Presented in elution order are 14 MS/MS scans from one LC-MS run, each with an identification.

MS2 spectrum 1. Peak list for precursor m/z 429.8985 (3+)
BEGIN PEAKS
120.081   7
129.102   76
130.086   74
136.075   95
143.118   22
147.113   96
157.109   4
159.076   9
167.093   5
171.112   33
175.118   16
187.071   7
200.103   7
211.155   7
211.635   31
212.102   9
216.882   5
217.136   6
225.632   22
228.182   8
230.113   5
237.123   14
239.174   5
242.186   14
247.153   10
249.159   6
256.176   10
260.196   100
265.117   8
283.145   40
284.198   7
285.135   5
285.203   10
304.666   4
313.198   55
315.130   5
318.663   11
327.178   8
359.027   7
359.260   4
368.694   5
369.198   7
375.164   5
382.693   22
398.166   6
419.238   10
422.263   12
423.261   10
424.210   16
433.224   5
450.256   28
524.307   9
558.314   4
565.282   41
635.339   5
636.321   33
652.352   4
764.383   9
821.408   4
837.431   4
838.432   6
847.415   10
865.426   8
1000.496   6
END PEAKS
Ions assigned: 147.113 -> y1, 260.196 -> y2, 423.261 -> y3, 524.307 -> y4, 838.432 -> y7, 256.176 -> b2, 313.198 -> b3, 450.256 -> b4, 225.632 -> b4^2, 565.282 -> b5, 283.145 -> b5^2, 636.321 -> b6, 318.663 -> b6^2, 764.383 -> b7, 382.693 -> b7^2, 865.426 -> b8, 129.102 -> y1-H2O, 130.086 -> y1-NH3, 242.186 -> y2-H2O, 635.339 -> y5-NH3, 821.408 -> y7-NH3, 120.081 -> b2-NH3^2, 847.415 -> b8-H2O, 424.210 -> b8-H2O^2, 228.182 -> a2, 285.203 -> a3, 422.263 -> a4, 837.431 -> a8, 159.076 -> internal-DA-CO, 187.071 -> internal-DA, 200.103 -> internal-AQ, 212.102 -> internal-QT-H2O, 230.113 -> internal-QT, 237.123 -> internal-TY-CO, 265.117 -> internal-TY, 315.130 -> internal-DAQ, 136.075 -> Imm-Y
Candidate: RVGHDAQTYLK
Certainty: 0.99

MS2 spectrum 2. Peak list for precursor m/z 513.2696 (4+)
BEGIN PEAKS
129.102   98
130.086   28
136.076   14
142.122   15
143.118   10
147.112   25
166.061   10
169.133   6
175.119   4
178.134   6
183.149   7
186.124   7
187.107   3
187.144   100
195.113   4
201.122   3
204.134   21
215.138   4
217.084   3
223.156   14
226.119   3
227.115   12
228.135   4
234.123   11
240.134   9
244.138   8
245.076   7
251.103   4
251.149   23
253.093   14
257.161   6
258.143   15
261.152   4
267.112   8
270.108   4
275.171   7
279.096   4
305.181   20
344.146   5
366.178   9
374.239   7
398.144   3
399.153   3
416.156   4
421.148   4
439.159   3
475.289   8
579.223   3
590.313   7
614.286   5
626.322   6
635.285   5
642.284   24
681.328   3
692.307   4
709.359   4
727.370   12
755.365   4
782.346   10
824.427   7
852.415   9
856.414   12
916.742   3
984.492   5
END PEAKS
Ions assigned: 147.112 -> y1, 204.134 -> y2, 305.181 -> y3, 475.289 -> y5, 590.313 -> y6, 215.138 -> b2, 727.370 -> b7, 856.414 -> b8, 129.102 -> y1-H2O, 130.086 -> y1-NH3, 186.124 -> y2-H2O, 187.107 -> y2-NH3, 201.122 -> y4-NH3^2, 709.359 -> b7-H2O, 187.144 -> a2, 270.108 -> internal-PGD, 399.153 -> internal-PGDE, 439.159 -> internal-EHDG
Candidate: TISRPGDEPLKEHDGITGK
Certainty: 0.99

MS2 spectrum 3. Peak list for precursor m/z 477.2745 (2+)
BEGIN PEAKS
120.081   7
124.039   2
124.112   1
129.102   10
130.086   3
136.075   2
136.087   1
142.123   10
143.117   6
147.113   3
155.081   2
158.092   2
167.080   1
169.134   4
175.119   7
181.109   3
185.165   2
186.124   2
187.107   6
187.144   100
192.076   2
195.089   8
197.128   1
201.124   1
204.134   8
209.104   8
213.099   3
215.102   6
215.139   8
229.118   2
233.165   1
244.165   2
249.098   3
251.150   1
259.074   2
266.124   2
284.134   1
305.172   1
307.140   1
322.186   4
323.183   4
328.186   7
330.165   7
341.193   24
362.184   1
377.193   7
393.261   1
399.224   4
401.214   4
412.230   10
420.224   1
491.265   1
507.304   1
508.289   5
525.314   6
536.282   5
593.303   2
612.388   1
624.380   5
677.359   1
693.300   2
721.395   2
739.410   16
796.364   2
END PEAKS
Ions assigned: 147.113 -> y1, 204.134 -> y2, 341.193 -> y3, 412.230 -> y4, 525.314 -> y5, 624.380 -> y6, 739.410 -> y7, 215.139 -> b2, 330.165 -> b3, 129.102 -> y1-H2O, 130.086 -> y1-NH3, 186.124 -> y2-H2O, 187.107 -> y2-NH3, 323.183 -> y3-H2O, 508.289 -> y5-NH3, 721.395 -> y7-H2O, 197.128 -> b2-H2O, 187.144 -> a2, 181.109 -> internal-AH-CO, 195.089 -> internal-HG, 201.124 -> internal-ID-CO, 209.104 -> internal-AH, 215.102 -> internal-DV, 229.118 -> internal-ID, 266.124 -> internal-AHG, 322.186 -> internal-LAH, 328.186 -> internal-IDV, 399.224 -> internal-DVLA
Candidate: TIDVLAHGK
Certainty: 0.99

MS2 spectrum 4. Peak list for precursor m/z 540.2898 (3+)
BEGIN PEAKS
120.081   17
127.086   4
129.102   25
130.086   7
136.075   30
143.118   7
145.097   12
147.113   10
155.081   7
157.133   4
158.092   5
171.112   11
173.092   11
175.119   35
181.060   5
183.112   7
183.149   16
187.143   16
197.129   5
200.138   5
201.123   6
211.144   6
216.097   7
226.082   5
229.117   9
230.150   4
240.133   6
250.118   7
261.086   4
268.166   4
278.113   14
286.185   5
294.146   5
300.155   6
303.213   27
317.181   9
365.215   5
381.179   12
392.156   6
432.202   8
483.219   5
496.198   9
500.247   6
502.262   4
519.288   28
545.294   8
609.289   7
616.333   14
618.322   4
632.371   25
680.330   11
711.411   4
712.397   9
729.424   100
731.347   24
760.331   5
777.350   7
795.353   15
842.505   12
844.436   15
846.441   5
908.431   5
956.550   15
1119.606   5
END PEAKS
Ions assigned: 175.119 -> y1, 303.213 -> y2, 519.288 -> y4, 632.371 -> y5, 729.424 -> y6, 365.215 -> y6^2, 842.505 -> y7, 956.550 -> y8, 1119.606 -> y9, 171.112 -> b2, 500.247 -> b5, 777.350 -> b7, 158.092 -> y1-NH3, 286.185 -> y2-NH3, 502.262 -> y4-NH3, 711.411 -> y6-H2O, 712.397 -> y6-NH3, 240.133 -> b3-H2O, 483.219 -> b5-NH3, 760.331 -> b7-NH3, 143.118 -> a2, 230.150 -> a3, 183.112 -> internal-LS-H2O, 183.149 -> internal-LP-CO, 201.123 -> internal-LS, 211.144 -> internal-LP, 216.097 -> internal-SQ, 250.118 -> internal-NY-CO, 278.113 -> internal-NY, 392.156 -> internal-NYN, 136.075 -> Imm-Y
Candidate: IGSQNYNLPLSEKR
Certainty: 0.99
Likely also present: ATLDALDSM(ox)K (2+), giving 147.113 -> y1, 173.092 -> b2, 294.146 -> y2, 381.179 -> y3, 609.289 -> y5, 680.330 -> y6, 795.353 -> y7, 908.431 -> y8

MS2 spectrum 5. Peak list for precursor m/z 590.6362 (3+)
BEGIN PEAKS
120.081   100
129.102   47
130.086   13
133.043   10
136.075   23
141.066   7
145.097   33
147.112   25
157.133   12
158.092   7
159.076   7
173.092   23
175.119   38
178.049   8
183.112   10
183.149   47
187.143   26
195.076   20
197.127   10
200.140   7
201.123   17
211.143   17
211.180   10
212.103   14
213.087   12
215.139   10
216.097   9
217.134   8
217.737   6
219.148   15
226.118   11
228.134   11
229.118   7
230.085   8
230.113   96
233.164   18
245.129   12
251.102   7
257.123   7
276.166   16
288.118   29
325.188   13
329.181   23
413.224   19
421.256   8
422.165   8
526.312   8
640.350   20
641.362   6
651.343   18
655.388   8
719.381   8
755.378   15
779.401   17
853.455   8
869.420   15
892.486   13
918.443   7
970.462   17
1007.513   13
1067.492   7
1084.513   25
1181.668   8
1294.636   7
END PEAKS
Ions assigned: 175.119 -> y1, 276.166 -> y2, 413.224 -> y3, 526.312 -> y4, 640.350 -> y5, 755.378 -> y6, 869.420 -> y7, 970.462 -> y8, 1084.513 -> y9, 1294.636 -> y11, 230.113 -> b2, 329.181 -> b3, 158.092 -> y1-NH3, 1067.492 -> y9-NH3, 212.103 -> b2-H2O, 213.087 -> b2-NH3, 325.188 -> internal-PLN, 120.081 -> Imm-F
Candidate: TQVFPLNTNDNIHTR
Certainty: 0.99
Likely also present: TADIQTEVFR (2+), giving 173.092 -> b2, 288.118 -> b3, 421.256 -> y3, 651.343 -> y5, 779.401 -> y6, 892.486 -> y7, 1007.513 -> y8

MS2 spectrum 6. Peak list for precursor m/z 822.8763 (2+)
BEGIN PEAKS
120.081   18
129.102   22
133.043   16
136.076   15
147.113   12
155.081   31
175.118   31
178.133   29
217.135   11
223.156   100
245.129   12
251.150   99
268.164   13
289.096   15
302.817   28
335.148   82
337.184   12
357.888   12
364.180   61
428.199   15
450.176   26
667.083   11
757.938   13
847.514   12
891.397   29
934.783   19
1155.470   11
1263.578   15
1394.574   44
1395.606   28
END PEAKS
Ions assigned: 175.118 -> y1, 335.148 -> y2, 450.176 -> y3, 891.397 -> y7, 251.150 -> b2, 364.180 -> b3-H2O, 223.156 -> a2, 217.135 -> internal-LM-CO, 245.129 -> internal-LM, 133.043 -> Imm-C(cam)
Candidate: HLMSVADNLVDDC(cam)R
Certainty: 0.90

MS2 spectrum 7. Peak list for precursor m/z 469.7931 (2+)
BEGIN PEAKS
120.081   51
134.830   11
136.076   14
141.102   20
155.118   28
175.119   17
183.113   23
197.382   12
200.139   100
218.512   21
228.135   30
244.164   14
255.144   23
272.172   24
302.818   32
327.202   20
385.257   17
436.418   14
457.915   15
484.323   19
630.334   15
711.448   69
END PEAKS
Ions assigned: 175.119 -> y1, 272.172 -> y2, 385.257 -> y3, 484.323 -> y4, 711.448 -> y6, 228.135 -> b2, 255.144 -> y2-NH3, 200.139 -> a2, 327.202 -> internal-NLV
Candidate: NINLVIPR
Certainty: 0.99

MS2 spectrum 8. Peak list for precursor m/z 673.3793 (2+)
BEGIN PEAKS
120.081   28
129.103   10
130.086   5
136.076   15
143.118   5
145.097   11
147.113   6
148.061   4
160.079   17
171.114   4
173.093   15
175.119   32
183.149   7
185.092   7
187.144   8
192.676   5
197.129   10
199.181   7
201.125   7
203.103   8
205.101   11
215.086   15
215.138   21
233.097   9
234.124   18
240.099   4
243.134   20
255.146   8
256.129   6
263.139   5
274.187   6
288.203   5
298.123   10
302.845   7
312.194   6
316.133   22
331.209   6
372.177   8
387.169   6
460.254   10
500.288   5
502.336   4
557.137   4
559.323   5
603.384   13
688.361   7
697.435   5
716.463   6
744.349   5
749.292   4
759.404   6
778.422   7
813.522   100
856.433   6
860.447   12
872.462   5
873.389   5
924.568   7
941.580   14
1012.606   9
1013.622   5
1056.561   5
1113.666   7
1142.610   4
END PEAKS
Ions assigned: 175.119 -> y1, 288.203 -> y2, 502.336 -> y4, 603.384 -> y5, 716.463 -> y6, 813.522 -> y7, 941.580 -> y8, 1113.666 -> y10, 233.097 -> b2, 215.086 -> b2-H2O, 316.133 -> b3-H2O, 387.169 -> b4-H2O, 205.101 -> a2, 312.194 -> internal-PIT
Candidate: MTTAQPITLTIR
Certainty: 0.99

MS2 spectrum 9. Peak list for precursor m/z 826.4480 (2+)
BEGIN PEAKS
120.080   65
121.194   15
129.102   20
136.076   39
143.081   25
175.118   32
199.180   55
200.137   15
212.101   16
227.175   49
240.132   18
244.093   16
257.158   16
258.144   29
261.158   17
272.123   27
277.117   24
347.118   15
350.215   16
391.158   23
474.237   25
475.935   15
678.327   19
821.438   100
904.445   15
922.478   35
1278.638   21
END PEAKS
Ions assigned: 175.118 -> y1, 474.237 -> y4, 821.438 -> y7, 922.478 -> y8, 1278.638 -> y11, 227.175 -> b2, 199.180 -> a2, 244.093 -> internal-EN, 261.158 -> internal-LF, 277.117 -> internal-FE, 391.158 -> internal-FEN, 120.080 -> Imm-F
Candidate: ILFENLTPLHANNR
Certainty: 0.90

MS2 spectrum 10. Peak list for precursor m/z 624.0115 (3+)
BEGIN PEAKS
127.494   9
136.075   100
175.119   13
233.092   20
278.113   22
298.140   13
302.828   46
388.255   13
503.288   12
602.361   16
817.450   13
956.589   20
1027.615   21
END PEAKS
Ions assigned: 175.119 -> y1, 503.288 -> y4, 602.361 -> y5, 956.589 -> y9, 1027.615 -> y10, 278.113 -> b2, 136.075 -> Imm-Y
Candidate: YNLSDIHAAIAVVQLSR
Certainty: 0.90

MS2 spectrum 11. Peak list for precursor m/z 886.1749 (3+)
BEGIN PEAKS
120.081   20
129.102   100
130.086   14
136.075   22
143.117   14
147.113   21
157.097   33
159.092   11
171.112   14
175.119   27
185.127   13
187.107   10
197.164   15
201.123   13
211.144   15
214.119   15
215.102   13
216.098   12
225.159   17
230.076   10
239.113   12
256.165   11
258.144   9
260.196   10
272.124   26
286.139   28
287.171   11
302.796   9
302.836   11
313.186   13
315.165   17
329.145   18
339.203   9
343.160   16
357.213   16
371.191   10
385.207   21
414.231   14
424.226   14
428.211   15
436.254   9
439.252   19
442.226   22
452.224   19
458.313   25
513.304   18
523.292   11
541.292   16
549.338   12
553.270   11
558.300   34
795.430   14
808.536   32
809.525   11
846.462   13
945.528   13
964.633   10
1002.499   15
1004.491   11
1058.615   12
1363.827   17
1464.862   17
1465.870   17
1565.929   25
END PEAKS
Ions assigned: 147.113 -> y1, 260.196 -> y2, 808.536 -> y7, 964.633 -> y8, 1363.827 -> y12, 1464.862 -> y13, 1565.929 -> y14, 1058.615 -> y20^2, 157.097 -> b2, 256.165 -> b3, 371.191 -> b4, 428.211 -> b5, 541.292 -> b6, 130.086 -> y1-NH3, 523.292 -> b6-H2O, 129.102 -> a2, 513.304 -> a6, 216.098 -> internal-SGA, 272.124 -> internal-VDG, 286.139 -> internal-DGL, 315.165 -> internal-VSGA, 339.203 -> internal-PLQ, 357.213 -> internal-GLVS, 385.207 -> internal-VDGL, 436.254 -> internal-PPLQ, 549.338 -> internal-PPLQL, 1465.870 -> y13 iso1
Candidate: GVVDGLVSGAVHTTANTIRPPLQLIK
Certainty: 0.90

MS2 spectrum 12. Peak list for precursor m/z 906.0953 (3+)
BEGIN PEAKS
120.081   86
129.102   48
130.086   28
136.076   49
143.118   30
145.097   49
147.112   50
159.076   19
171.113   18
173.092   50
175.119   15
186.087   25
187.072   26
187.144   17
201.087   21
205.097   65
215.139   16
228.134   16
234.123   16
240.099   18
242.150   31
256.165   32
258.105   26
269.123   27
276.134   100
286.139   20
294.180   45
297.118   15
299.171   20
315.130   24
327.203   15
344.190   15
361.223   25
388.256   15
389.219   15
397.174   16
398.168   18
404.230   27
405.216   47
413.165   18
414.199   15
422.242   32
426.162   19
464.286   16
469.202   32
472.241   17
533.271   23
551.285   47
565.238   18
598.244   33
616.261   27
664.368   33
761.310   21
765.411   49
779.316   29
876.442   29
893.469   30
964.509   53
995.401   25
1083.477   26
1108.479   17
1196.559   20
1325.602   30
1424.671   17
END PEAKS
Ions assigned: 147.112 -> y1, 294.180 -> y2, 422.242 -> y3, 551.285 -> y4, 664.368 -> y5, 765.411 -> y6, 893.469 -> y7, 964.509 -> y8, 173.092 -> b2, 616.261 -> b7, 779.316 -> b8, 129.102 -> y1-H2O, 130.086 -> y1-NH3, 404.230 -> y3-H2O, 405.216 -> y3-NH3, 533.271 -> y4-H2O, 876.442 -> y7-NH3, 398.168 -> b5-H2O, 469.202 -> b6-H2O, 598.244 -> b7-H2O, 761.310 -> b8-H2O, 145.097 -> a2, 143.118 -> internal-GI-CO, 159.076 -> internal-EG-CO, 171.113 -> internal-GI, 186.087 -> internal-QG, 187.072 -> internal-EG, 187.144 -> internal-TL-CO, 201.087 -> internal-AE, 215.139 -> internal-TL, 242.150 -> internal-IQ, 286.139 -> internal-GID, 299.171 -> internal-IQG, 315.130 -> internal-AEGG, 414.199 -> internal-QGID, 472.241 -> internal-QTLE, 120.081 -> Imm-F, 136.076 -> Imm-Y
Candidate: TAEGGAEYIQGIDADNFAQTLEQFK
Certainty: 0.90
Likely also present: FGALVELNC(cam)ETDFVAK (2+), giving 205.097 -> b2, 276.134 -> b3, 389.219 -> b4, 464.286 -> y4, 1083.477 -> y9, 1196.559 -> y10, 1325.602 -> y11, 1424.671 -> y12

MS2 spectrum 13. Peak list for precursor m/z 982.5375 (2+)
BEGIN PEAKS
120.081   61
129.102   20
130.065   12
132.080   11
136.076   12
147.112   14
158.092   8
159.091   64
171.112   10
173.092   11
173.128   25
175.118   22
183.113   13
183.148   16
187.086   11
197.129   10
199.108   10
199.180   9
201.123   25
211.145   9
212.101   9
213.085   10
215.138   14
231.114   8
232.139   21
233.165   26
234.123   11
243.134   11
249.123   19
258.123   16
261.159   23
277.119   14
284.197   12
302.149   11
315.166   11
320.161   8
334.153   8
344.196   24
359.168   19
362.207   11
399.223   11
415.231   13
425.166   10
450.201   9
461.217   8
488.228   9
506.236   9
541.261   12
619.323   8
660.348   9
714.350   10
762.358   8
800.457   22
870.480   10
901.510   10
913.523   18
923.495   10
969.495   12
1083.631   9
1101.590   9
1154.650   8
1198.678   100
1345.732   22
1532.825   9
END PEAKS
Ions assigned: 175.118 -> y1, 800.457 -> y7, 901.510 -> y8, 1198.678 -> y11, 1345.732 -> y12, 261.159 -> b2, 362.207 -> b3, 619.323 -> b5, 158.092 -> y1-NH3, 344.196 -> b3-H2O, 415.231 -> b4-H2O, 233.165 -> a2, 171.112 -> internal-TP-CO, 173.092 -> internal-TA, 173.128 -> internal-SL-CO, 183.113 -> internal-SL-H2O, 197.129 -> internal-LT-H2O, 199.108 -> internal-TP, 201.123 -> internal-SL, 212.101 -> internal-PN, 215.138 -> internal-LT, 231.114 -> internal-FT-H2O, 249.123 -> internal-FT, 258.123 -> internal-AW, 302.149 -> internal-FTA-H2O, 320.161 -> internal-FTA, 334.153 -> internal-WF, 359.168 -> internal-TAW, 399.223 -> internal-PSLT, 506.236 -> internal-FTAW, 120.081 -> Imm-F, 159.091 -> Imm-W
Candidate: LFTAWFPSLTPNTLVTR
Certainty: 0.90

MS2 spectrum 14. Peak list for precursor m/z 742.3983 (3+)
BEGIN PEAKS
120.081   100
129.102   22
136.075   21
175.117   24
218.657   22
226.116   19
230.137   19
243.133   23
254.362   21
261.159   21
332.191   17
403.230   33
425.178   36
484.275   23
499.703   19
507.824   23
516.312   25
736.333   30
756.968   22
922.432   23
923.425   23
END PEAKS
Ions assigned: 261.159 -> y2, 332.191 -> y3, 403.230 -> y4, 516.312 -> y5, 425.178 -> b4, 922.432 -> b9, 129.102 -> y1-H2O, 736.333 -> b7-H2O, 243.133 -> internal-LE, 120.081 -> Imm-F
Candidate: DTHALSEPAFISVLEVLAANK
Certainty: 0.90

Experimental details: Organisms in this study: Candida albicans and Proteus mirabilis HI4320. Pellets were bead-beaten in SDS lysis buffer; supernatants were concentrated on C4 SPE. Proteins were reduced, alkylated, acetone-precipitated and digested with trypsin/LysC. Nano-LC on a 50 cm C18 column, positive ESI, Q Exactive HF data-dependent Top15 HCD, label-free. Conditions of this sample: strain: HI4320; medium: KBM cell culture medium; treatment: none (unconditioned medium); time: 5 h. The sample was digested using trypsin. MS instrument: Q Exactive HF.